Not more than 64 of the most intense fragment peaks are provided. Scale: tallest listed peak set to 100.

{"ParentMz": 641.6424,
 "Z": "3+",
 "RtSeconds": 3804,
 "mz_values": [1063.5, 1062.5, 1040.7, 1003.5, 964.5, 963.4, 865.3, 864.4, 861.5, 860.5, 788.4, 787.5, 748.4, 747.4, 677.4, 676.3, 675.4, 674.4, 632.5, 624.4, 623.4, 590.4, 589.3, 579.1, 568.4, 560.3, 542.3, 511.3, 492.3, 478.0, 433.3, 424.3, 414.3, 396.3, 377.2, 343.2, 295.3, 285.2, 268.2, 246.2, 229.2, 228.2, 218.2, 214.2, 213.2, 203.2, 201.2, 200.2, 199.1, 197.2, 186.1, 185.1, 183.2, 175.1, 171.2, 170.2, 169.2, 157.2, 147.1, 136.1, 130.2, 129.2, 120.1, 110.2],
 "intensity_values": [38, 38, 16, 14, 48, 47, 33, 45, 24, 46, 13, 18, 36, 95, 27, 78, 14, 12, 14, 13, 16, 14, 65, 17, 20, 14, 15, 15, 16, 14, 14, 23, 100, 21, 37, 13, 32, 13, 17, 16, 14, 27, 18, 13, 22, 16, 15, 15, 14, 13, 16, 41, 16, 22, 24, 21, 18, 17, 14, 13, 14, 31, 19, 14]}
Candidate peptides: unassigned

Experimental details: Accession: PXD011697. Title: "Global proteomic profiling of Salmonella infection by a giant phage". Sampled organism(s): Salmonella phage SPN3US. Experimental condition: material: cells; medium: M9CA medium with glucose. The peptides come from proteins digested with trypsin. Recorded on Orbitrap Fusion Lumos. The fragment scans are low resolution (about ±0.5 m/z).